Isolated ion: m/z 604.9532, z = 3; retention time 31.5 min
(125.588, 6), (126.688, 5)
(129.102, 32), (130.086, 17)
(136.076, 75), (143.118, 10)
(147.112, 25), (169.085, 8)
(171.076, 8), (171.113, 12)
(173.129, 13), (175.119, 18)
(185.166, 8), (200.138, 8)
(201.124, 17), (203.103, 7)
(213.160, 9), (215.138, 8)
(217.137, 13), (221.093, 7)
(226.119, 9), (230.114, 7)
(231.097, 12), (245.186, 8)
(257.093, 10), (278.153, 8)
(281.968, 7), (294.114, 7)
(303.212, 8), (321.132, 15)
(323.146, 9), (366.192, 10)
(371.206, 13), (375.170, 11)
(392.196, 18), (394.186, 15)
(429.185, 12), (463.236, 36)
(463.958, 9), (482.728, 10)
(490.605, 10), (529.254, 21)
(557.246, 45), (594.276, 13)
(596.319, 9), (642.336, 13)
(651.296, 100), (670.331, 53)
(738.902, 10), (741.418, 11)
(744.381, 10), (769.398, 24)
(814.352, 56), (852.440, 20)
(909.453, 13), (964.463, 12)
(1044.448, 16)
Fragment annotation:
147.112	y1 +K
278.153	y2 +M
392.196	y3 +N
463.236	y4 +A
594.276	y5 +M
651.296	y6 +G
814.352	y7 +Y
1044.448	y9 +TE
394.186	b4
557.246	b5 +Y
670.331	b6 +I
769.398	b7 +V
129.102	y1-18
130.086	y1-17
375.170	y3-17
852.440	b8-18
529.254	a5
642.336	a6
173.129	VT-28 internal
185.166	IV-28 internal
201.124	VT internal
203.103	TE-28 internal
213.160	IV internal
221.093	YG internal
231.097	TE internal
323.146	NAH internal
136.076	Imm-Y
Top candidate: ANAHYIVTEYGMANMK
Match confidence: confident
Modifications: none; Error: +2.4 ppm; Source protein: Butyryl-CoA:acetate CoA-transferase (ANACAC_01149, B0MC58); Protein positions: 393-408; Protein's organism: Anaerostipes caccae; Precursor neutral mass: 1811.838 Da; Residues whose order the peaks leave open: A1-H4, T8-E9

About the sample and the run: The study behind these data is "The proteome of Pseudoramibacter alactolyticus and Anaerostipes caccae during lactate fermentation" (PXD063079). Species in the dataset: Anaerostipes caccae and Pseudoramibacter alactolyticus. The sample: material: cells; time: mid-exponential phase. For digestion, trypsin was used. Measured on Q Exactive (HCD).